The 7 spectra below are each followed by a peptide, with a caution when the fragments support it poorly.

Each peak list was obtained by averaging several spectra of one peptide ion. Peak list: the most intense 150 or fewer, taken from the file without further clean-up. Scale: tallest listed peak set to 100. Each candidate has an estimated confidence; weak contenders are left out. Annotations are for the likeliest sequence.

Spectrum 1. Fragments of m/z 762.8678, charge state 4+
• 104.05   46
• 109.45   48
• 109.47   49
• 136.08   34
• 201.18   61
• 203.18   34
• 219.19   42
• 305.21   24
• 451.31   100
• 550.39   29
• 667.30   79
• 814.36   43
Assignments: 104.05 [imm M], 305.21 [intact tag], 451.31 [y1], 550.39 [y2], 667.30 [b3], 814.36 [b4]
Candidate peptides:
- (itraq8)-C(cam)SDFSTTIDSSLTMVMGDDMVK(itraq8) (prob. 60%)
- something else (prob. 40%)

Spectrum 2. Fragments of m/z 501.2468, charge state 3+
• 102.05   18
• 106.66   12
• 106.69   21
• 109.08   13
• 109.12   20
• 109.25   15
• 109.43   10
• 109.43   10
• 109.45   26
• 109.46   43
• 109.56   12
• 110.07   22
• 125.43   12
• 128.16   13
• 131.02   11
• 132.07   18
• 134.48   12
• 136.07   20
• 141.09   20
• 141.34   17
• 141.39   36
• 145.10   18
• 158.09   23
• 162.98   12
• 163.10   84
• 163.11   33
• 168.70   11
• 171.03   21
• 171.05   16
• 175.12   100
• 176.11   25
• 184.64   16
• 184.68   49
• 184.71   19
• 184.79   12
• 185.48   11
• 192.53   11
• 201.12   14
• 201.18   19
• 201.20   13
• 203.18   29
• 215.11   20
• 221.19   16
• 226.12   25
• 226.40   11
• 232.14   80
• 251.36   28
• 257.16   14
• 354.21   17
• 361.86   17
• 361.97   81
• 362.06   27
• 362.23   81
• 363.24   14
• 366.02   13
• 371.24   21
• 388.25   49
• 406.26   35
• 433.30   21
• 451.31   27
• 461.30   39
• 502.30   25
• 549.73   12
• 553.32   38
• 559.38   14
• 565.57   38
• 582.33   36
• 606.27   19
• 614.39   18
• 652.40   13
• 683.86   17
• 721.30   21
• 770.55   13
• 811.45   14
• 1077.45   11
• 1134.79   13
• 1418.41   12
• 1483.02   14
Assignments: 102.05 [imm E], 158.09 [y1-NH3], 175.12 [y1], 215.11 [y2-NH3], 232.14 [y2], 406.26 [b1], 553.32 [b2], 606.27 [y6], 652.40 [b3], 721.30 [y7]
Candidate peptides:
- (itraq8)-TFVEN(deam)GMADGR (prob. 99%)
Mods: an iTRAQ 8-plex tag on the N-terminus and deamidation on N5
Formula: C56[13C]7H100N17[15N]O22S
Monoisotopic mass: 1500.7185 Da
Protein's organism: Arabidopsis thaliana
Order not fixed by the main ion series: G6-D9

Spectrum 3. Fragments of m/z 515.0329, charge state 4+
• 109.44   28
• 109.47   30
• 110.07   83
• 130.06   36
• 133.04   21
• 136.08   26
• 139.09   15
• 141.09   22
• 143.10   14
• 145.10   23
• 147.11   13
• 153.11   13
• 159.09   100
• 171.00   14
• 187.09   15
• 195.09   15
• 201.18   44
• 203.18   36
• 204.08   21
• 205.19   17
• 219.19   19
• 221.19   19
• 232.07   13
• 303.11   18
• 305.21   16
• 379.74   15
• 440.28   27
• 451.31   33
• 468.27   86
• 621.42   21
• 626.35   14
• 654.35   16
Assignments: 110.07 [imm H], 133.04 [imm C(cam)], 136.08 [imm Y], 159.09 [imm W], 195.09 [internal HG], 204.08 [internal C(cam)A-CO], 232.07 [internal C(cam)A], 303.11 [internal C(cam)AA], 305.21 [intact tag], 379.74 [y4++], 440.28 [a1], 451.31 [y1], 468.27 [b1], 621.42 [y3], 626.35 [a2], 654.35 [b2]
Candidate peptides:
- (itraq8)-YWLC(cam)AATEHGIK(itraq8) (prob. 90%)
Mods: an iTRAQ 8-plex tag on the N-terminus, carbamidomethylation on C4 and an iTRAQ 8-plex tag on K12
Formula: C80[13C]14H145N23[15N]2O24S
Monoisotopic mass: 2056.1025 Da
Protein's organism: Arabidopsis thaliana
Order not fixed by the main ion series: L3-E8, G10-I11

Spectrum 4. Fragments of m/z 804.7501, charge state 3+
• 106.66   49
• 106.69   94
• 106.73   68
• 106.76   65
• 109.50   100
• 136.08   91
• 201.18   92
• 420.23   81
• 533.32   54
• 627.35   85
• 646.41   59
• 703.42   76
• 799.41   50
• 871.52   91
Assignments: 136.08 [imm Y], 420.23 [b1], 533.32 [b2], 627.35 [y6], 646.41 [b3], 703.42 [b4], 799.41 [y8], 871.52 [b6]
Candidate peptides:
- (itraq8)-DLIGPAMYFGLMGDGQPIGR (prob. 90%)
Mods: an iTRAQ 8-plex tag on the N-terminus
Formula: C101[13C]7H170N27[15N]O30S2
Monoisotopic mass: 2411.2284 Da
Protein's organism: Arabidopsis thaliana
Order not fixed by the main ion series: P5-A6, M7-M12, G13-D14, G15-R20

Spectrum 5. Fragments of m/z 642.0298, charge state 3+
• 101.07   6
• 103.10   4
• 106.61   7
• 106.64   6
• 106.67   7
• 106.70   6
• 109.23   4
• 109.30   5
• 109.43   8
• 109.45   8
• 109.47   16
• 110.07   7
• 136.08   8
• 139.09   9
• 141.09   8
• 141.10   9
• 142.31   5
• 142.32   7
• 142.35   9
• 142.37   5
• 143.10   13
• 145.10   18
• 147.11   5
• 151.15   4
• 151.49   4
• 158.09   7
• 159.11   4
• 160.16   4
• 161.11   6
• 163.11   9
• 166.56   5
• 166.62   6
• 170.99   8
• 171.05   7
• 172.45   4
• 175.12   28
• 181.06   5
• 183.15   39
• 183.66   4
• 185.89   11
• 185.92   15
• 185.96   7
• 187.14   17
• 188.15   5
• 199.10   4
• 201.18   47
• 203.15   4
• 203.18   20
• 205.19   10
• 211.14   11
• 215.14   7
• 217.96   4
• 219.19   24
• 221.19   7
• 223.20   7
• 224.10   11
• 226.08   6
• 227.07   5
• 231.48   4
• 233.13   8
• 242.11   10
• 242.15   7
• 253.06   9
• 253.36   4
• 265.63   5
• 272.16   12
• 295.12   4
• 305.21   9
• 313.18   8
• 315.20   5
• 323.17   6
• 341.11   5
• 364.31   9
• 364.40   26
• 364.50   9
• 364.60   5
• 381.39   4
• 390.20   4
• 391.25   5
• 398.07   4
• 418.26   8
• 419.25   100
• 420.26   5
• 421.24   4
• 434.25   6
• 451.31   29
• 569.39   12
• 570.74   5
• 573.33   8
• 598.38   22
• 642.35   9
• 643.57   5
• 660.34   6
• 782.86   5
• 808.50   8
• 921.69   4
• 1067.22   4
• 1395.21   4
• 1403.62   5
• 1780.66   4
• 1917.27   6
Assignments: 101.07 [imm Q], 305.21 [intact tag], 391.25 [a1], 419.25 [b1], 451.31 [y1], 573.33 [b3], 598.38 [y2], 660.34 [b4], 808.50 [y4]
Candidate peptides:
- (itraq8)-NPGSVNQDPIFK(itraq8) (prob. 99%)
Mods: an iTRAQ 8-plex tag on the N-terminus and an iTRAQ 8-plex tag on K12
Formula: C72[13C]14H138N22[15N]2O25
Monoisotopic mass: 1923.0675 Da
Protein's organism: Arabidopsis thaliana
Order not fixed by the main ion series: P2-G3, V5-D8, P9-I10

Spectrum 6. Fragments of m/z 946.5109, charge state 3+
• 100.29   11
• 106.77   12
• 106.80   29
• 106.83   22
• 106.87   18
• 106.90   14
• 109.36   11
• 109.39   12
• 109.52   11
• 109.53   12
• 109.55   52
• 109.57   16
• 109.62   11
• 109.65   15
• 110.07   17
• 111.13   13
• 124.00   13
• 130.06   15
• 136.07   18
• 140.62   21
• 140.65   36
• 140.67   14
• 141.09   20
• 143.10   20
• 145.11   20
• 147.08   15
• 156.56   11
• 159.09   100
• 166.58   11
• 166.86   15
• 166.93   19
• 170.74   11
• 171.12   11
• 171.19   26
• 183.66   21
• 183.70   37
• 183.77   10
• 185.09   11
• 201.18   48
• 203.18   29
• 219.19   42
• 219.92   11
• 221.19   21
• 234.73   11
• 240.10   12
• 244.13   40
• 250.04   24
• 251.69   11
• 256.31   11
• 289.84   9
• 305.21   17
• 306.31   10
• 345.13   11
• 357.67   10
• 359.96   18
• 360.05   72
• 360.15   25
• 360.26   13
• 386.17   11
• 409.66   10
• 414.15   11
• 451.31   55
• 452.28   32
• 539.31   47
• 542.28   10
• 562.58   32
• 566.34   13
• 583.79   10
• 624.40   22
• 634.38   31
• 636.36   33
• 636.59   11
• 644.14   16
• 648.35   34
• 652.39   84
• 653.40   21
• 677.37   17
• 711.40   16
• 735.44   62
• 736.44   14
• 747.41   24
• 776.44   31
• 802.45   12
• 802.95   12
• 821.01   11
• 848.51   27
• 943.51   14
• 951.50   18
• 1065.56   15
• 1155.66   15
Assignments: 136.07 [imm Y], 159.09 [imm W], 305.21 [intact tag], 414.15 [internal PSDN], 451.31 [y1], 452.28 [b1], 539.31 [b2], 566.34 [y2], 624.40 [a3], 634.38 [b3-H2O], 652.39 [b3], 653.40 [b3 13C], 943.51 [y5], 951.50 [b6], 1065.56 [b7]
Candidate peptides:
- (itraq8)-FSLPSDNTQSWLLTTYLDK(itraq8) (prob. 90%)
Mods: an iTRAQ 8-plex tag on the N-terminus and an iTRAQ 8-plex tag on K19
Formula: C116[13C]14H201N29[15N]2O39
Monoisotopic mass: 2836.5108 Da
Protein's organism: Arabidopsis thaliana
Order not fixed by the main ion series: P4-D6, T8-T14, T15-L17

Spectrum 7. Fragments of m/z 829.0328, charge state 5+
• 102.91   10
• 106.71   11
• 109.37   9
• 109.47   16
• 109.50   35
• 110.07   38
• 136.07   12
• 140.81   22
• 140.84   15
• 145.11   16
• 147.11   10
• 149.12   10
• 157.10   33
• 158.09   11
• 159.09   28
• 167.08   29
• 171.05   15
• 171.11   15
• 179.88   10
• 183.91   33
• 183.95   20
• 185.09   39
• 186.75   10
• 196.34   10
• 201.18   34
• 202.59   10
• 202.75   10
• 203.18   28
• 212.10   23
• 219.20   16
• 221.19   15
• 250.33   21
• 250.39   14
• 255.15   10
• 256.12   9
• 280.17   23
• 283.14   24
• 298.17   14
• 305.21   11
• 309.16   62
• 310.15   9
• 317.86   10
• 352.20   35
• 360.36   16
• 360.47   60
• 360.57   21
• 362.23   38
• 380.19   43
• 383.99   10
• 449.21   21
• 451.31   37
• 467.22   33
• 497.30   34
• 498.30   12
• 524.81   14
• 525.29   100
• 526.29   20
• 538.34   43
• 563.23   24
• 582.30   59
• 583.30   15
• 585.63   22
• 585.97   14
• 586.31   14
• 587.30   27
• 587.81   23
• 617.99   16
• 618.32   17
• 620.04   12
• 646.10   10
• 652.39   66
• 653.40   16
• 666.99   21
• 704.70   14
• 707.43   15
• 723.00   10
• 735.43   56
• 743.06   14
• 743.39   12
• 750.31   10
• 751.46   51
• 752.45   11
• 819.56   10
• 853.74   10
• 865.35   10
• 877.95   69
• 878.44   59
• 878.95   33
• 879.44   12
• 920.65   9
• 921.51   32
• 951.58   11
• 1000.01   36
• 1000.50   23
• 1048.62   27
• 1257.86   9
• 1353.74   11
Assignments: 110.07 [imm H], 136.07 [imm Y], 159.09 [imm W], 280.17 [internal PSI-H2O], 283.14 [internal PNA], 298.17 [internal PSI], 305.21 [intact tag], 309.16 [internal PPN], 310.15 [internal PPN 13C], 362.23 [b1], 380.19 [internal PPNA], 451.31 [y1], 467.22 [internal PPNAS], 497.30 [a2], 498.30 [a2 13C], 524.81 [y7++], 525.29 [b2], 526.29 [b2 13C], 538.34 [y2], 582.30 [internal PNRVD], 583.30 [internal PNRVD 13C], 585.63 [b12+++], 585.97 [b12+++ 13C], 586.31 [b12+++ 13C2], 587.30 [b7++], 587.81 [b7++ 13C], 617.99 [b13+++], 618.32 [b13+++ 13C], 652.39 [y3], 653.40 [y3 13C], 666.99 [b14+++], 704.70 [b15+++], 707.43 [a4], 735.43 [b4], 751.46 [y4], 752.45 [y4 13C], 877.95 [b12++], 878.44 [b12++ 13C], 878.95 [b12++ 13C2], 879.44 [b12++ 13C3], 921.51 [b5], 951.58 [y6], 1000.01 [b14++], 1000.50 [b14++ 13C], 1048.62 [y7]
Candidate peptides:
- (itraq8)-GYPIWHDPNRVDPFLNENASPPNASPSIVNSK(itraq8) (prob. 90%)
Mods: an iTRAQ 8-plex tag on the N-terminus and an iTRAQ 8-plex tag on K32
Formula: C172[13C]14H282N50[15N]2O55
Monoisotopic mass: 4140.1279 Da
Protein's organism: Arabidopsis thaliana
Order not fixed by the main ion series: P3-I4, H6-D7, P8-D12, N16-S25, S27-I28

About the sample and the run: Organism of origin: Arabidopsis thaliana. Dissociation method: HCD.